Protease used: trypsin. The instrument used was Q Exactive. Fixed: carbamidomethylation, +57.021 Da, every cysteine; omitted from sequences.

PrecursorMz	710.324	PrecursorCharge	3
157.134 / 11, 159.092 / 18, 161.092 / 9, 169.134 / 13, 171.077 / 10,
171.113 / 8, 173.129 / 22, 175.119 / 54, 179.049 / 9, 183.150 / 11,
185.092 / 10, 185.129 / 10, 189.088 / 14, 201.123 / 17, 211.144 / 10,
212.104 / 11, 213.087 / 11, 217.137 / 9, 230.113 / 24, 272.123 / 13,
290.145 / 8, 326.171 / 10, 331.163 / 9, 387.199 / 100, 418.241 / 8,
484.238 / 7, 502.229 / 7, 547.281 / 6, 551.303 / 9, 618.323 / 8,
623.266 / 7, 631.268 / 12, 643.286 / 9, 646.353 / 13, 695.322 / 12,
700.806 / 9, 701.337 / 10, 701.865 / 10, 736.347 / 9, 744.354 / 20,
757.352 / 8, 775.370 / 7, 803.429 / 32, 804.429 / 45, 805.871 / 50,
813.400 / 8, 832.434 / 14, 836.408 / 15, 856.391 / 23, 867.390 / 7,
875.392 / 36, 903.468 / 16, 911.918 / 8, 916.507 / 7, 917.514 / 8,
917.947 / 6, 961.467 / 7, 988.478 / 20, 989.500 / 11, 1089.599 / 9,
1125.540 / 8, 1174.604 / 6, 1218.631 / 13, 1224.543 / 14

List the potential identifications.
STTQTPLDCHLMIEDPDR, almost certain

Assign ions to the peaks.
a2 161.092, b2-H2O 171.077, y1 175.119, internal PL-CO 183.150, internal DP-CO 185.092, b2 189.088, internal PL 211.144, internal TQ-H2O 212.104, internal DP 213.087, internal TQ 230.113, b3-H2O 272.123, y2 290.145, internal PLD 326.171, internal TTQ 331.163, y3 387.199, y4 502.229, internal PLDCH 623.266, y5 631.268, y10 2+ 643.286, y11 2+ 700.806, internal PLDCHL 736.347, y6 744.354, y12 2+ 757.352, y13 2+ 805.871, y14 2+ 856.391, y7 875.392, b16-NH3 2+ 911.918, y8 988.478, y9 1125.540

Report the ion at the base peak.
m/z 387.199 represents y3, namely the last 3 residues (PDR), charge 1+.

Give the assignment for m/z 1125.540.
Ion y9 is the peak at m/z 1125.540: the last 9 residues (HLMIEDPDR), charge 1+.